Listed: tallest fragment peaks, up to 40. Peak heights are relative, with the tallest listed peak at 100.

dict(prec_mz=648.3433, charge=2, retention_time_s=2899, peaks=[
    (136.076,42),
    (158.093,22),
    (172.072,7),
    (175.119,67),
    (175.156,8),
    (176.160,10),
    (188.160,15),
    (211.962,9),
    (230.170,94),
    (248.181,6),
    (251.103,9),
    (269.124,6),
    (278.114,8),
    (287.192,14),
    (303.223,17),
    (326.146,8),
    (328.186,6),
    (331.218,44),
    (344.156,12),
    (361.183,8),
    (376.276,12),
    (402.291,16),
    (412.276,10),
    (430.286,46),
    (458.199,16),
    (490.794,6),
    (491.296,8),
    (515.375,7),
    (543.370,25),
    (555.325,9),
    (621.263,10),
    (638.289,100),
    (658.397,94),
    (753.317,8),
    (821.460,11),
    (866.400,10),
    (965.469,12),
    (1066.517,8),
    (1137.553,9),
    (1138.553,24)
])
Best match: [TMT6plex]-TVIDYNGER 0.99
Mods: a TMT 6/10/11-plex tag on the N-terminus; Calculated mass: 1294.6720 Da; Cleavages seen: 7 of 8; Neutral mass: 1294.672 Da; Stretches of unproven order: G7-E8
Explained peaks: 175.119 y1 | 361.183 y3 | 638.289 y5 | 753.317 y6 | 866.400 y7 | 965.469 y8 | 331.218 b1 | 430.286 b2 | 543.370 b3 | 658.397 b4 | 821.460 b5 | 158.093 y1-NH3 | 344.156 y3-NH3 | 458.199 y4-NH3 | 621.263 y5-NH3 | 412.276 b2-H2O | 303.223 a1 | 402.291 a2 | 515.375 a3 | 172.072 internal-NG | 278.114 internal-YN | 328.186 internal-VID | 136.076 Imm-Y | 230.170 intact tag

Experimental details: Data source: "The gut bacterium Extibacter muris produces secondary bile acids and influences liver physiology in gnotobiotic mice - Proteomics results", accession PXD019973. The sample under study is from Mus musculus. Sample conditions: material: liver. Peptides were produced with trypsin as the protease. Source instrument: Q Exactive HF.